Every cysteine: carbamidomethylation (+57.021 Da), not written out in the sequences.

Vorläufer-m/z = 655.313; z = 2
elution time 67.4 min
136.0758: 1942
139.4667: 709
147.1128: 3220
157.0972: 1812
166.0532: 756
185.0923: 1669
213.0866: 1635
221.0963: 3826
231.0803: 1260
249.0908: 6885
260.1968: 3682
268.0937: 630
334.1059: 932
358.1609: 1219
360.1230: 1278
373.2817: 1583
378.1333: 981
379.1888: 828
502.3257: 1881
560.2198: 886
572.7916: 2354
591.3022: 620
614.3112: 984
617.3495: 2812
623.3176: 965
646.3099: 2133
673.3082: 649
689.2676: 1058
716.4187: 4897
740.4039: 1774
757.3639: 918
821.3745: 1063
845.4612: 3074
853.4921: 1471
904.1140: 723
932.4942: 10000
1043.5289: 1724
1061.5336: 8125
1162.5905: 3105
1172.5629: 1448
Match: M(+15.99)TESEVDEILK - very strong, 99%
Modified residues: oxidation on M1
Molecular formula: C54H92N12O23S
Explained intensity: 76%
Protein's organism: Ramazzottius varieornatus
Measured neutral mass: 1308.611 Da
Residues the ladder does not order: none
Assignments: 147.1128 [y1], 185.0923 [b2-CH4SO], 221.0963 [a2], 231.0803 [b2-H2O], 249.0908 [b2], 260.1968 [y2], 358.1609 [internal-DEI], 360.1230 [b3-H2O], 373.2817 [y3], 378.1333 [b3], 502.3257 [y4], 572.7916 [y10-H2O++], 617.3495 [y5], 623.3176 [p-CH4SO++], 646.3099 [p-H2O++], 716.4187 [y6], 845.4612 [y7], 932.4942 [y8], 1043.5289 [y9-H2O], 1061.5336 [y9], 1162.5905 [y10]

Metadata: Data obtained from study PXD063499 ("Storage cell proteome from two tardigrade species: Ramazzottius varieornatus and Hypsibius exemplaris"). The study covers Ramazzottius varieornatus and Hypsibius exemplaris. The sample: material: storage cells; treatment: starved 48 h. Protease used: trypsin. The mass spectrometer used was Orbitrap Exploris 480, with HCD as the fragmentation method.